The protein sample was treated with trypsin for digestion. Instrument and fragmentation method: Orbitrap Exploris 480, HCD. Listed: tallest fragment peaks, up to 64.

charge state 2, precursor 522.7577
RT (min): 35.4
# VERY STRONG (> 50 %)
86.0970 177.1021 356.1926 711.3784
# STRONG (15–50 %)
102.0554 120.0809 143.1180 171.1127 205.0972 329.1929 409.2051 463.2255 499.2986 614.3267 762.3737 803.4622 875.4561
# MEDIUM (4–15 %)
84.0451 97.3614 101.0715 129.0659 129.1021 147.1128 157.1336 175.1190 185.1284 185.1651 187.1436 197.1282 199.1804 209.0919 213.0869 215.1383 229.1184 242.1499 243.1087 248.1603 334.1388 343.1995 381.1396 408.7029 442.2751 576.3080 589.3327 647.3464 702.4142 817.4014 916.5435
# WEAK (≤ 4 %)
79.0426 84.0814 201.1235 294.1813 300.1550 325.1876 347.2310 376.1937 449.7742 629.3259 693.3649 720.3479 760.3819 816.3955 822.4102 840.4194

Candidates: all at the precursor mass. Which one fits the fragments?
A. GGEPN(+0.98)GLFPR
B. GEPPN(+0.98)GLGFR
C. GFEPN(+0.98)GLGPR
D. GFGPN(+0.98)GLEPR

The answer is GFEPN(+0.98)GLGPR, option C.

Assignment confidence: 0.99
Identified fragments:
* 175.1190 = y1
* 329.1929 = y3
* 442.2751 = y4
* 499.2986 = y5
* 614.3267 = y6
* 711.3784 = y7
* 356.1926 = y7²⁺
* 840.4194 = y8
* 205.0972 = b2
* 334.1388 = b3
* 822.4102 = y8-H2O
* 177.1021 = a2
* 143.1180 = int(GL-CO)
* 171.1127 = int(GL)
* 213.0869 = int(PN(+0.98))
* 325.1876 = int(GLGP)
* 84.0451 = immonium E-H2O
* 86.0970 = immonium L/I
* 102.0554 = immonium E
* 120.0809 = immonium F